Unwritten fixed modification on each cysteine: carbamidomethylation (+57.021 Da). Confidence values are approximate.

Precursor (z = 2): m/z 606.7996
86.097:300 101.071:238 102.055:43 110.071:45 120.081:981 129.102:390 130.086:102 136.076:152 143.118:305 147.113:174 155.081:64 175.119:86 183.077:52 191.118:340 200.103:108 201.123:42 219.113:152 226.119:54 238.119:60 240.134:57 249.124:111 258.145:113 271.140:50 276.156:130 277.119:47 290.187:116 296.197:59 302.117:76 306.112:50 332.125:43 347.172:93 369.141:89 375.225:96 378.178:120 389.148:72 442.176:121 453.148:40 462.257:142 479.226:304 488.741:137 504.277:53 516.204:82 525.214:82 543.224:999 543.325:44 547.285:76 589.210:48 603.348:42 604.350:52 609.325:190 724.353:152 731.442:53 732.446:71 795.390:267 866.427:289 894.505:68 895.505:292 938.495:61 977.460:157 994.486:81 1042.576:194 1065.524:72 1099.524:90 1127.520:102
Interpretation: FAN(deam)RYNADLK
ID confidence: 0.45
Alternative assignments: FANRYN(deam)ADLK, probability 0.45
Same sequence; the site is what is uncertain.
Measured neutral mass: 1211.585 Da
Peaks accounted for for the first candidate: 86.097 [imm(L/I)] | 120.081 [imm(F)] | 129.102 [y1-H2O] | 130.086 [y1-NH3] | 136.076 [imm(Y)] | 147.113 [y1] | 191.118 [a2] | 219.113 [b2] | 375.225 [y3] | 488.741 [y8-H2O^2] | 977.460 [y8-NH3] | 994.486 [y8] | 1065.524 [y9]

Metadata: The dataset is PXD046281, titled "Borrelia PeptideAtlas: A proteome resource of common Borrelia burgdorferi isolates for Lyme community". The sample was taken from Borreliella burgdorferi.